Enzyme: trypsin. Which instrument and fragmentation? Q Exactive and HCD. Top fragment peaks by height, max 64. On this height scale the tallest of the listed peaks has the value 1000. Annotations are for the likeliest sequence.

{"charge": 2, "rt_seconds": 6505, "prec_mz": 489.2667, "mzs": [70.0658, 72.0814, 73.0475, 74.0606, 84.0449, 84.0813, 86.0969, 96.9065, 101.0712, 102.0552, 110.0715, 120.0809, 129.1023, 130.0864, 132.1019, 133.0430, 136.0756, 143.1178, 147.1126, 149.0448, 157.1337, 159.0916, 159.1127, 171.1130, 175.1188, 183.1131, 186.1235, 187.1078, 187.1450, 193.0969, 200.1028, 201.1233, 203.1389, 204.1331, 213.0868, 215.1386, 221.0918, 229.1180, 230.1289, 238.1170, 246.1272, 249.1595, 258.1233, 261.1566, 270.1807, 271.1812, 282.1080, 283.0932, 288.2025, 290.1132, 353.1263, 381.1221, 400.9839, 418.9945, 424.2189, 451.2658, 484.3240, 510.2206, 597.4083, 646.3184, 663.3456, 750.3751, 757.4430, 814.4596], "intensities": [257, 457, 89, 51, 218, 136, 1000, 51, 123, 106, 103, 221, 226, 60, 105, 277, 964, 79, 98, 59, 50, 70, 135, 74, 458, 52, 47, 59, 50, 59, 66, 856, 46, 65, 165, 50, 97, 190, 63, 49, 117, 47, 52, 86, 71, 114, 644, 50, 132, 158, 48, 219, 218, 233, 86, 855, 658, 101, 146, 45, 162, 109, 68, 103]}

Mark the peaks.
175.1188 [y1 +R] | 484.3240 [y4 +PIV] | 597.4083 [y5 +L] | 757.4430 [y6 +C(+57.02)] | 814.4596 [y7 +G] | 221.0918 [b2 +YG] | 381.1221 [b3 +C(+57.02)] | 193.0969 [a2] | 353.1263 [a3] | 70.0658 [imm P] | 72.0814 [imm V] | 86.0969 [imm L/I] | 133.0430 [imm C(cam)] | 136.0756 [imm Y]

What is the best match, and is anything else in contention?
YGC(+57.02)LPIVR (99%)

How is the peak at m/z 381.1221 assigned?
It is b3 at m/z 381.1221: the first 3 residues (YGC), charge 1+.

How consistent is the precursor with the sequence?
Theory gives m/z 489.2655; the error is then +2.5 ppm.